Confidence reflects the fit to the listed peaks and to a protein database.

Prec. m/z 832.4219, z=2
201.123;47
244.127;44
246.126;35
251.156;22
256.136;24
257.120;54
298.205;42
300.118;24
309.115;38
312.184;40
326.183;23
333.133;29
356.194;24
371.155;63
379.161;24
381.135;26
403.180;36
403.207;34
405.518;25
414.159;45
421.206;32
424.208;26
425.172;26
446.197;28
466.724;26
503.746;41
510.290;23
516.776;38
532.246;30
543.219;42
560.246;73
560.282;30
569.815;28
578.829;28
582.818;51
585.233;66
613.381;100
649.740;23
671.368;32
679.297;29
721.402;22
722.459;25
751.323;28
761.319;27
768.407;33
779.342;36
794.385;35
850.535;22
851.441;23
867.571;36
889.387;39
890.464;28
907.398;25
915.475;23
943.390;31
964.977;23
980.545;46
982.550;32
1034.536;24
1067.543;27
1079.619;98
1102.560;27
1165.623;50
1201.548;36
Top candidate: (-17.03)-QESAWVEELLALHR, 90%
Modifications: cyclisation to pyroglutamate on the N-terminus; Calculated monoisotopic mass: 1662.8366 Da; Mass error: -4.4 ppm; Intensity explained: 16%; Cleavages seen: 4 of 13; Protein: Ectonucleotide pyrophosphatase/phosphodiesterase family member 1 (Enpp1, Q924C3); Position in protein: 854-867; Measured neutral mass: 1662.829 Da; Order not fixed by the main ion series: Q1-W5, L9-L12, H13-R14
Assigned peaks: 300.118 [a3]; 312.184 [y2]; 381.135 [b4-H2O]; 585.233 [b5]; 722.459 [y6]; 768.407 [y13-NH3++]; 980.545 [y8]; 1079.619 [y9]

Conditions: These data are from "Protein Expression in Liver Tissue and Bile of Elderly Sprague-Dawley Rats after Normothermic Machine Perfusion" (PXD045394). Species: Rattus norvegicus. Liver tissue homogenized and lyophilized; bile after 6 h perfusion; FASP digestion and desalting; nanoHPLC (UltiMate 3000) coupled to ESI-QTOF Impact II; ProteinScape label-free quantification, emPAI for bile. Experimental condition: strain: Sprague-Dawley; material: liver tissue. The sample was digested using trypsin. For these measurements the instrument was impact II.